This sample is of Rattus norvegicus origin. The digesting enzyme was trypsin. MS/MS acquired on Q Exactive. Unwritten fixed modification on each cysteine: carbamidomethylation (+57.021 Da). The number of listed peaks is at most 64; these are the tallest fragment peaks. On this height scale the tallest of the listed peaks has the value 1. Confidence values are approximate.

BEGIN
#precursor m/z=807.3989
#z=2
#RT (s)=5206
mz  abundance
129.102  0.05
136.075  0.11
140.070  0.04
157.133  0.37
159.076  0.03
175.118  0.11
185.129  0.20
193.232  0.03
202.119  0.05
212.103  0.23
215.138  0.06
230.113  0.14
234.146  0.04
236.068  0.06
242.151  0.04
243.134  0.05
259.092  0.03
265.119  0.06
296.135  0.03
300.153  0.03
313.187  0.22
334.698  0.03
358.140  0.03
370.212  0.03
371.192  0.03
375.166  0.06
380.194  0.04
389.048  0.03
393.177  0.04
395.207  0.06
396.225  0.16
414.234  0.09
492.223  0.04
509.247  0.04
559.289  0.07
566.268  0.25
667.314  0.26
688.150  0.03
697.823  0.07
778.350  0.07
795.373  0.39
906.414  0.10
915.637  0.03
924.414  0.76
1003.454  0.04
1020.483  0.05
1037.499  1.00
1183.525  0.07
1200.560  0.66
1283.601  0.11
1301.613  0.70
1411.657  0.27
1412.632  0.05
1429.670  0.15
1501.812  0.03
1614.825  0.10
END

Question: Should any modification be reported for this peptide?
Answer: Negative.

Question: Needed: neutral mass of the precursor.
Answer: Multiplying (m/z − 1.00728) by 2 gives a neutral mass of 1612.783 Da.

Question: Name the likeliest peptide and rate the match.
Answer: AIQTYLEQTGNGYR, almost certain

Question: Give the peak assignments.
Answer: 136.075 = Imm-Y, 157.133 = a2, 159.076 = int TG, 175.118 = y1, 185.129 = b2, 202.119 = int QT-CO, 212.103 = int QT-H2O, 215.138 = int LE-CO, 230.113 = int QT, 242.151 = int IQ, 243.134 = int LE, 265.119 = int TY, 313.187 = b3, 371.192 = int LEQ, 375.166 = int QTY-H2O, 393.177 = int QTY, 395.207 = y3, 396.225 = b4-H2O, 414.234 = b4, 492.223 = y4-NH3, 509.247 = y4, 559.289 = b5-H2O, 566.268 = y5, 667.314 = y6, 778.350 = y7-NH3, 795.373 = y7, 906.414 = y8-H2O, 924.414 = y8, 1020.483 = y9-NH3, 1037.499 = y9, 1183.525 = y10-NH3, 1200.560 = y10, 1283.601 = y11-H2O, 1301.613 = y11, 1411.657 = y12-H2O, 1412.632 = y12-NH3, 1429.670 = y12

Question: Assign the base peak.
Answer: The peak at m/z 1037.499 is y9: the last 9 residues (LEQTGNGYR), charge 1+.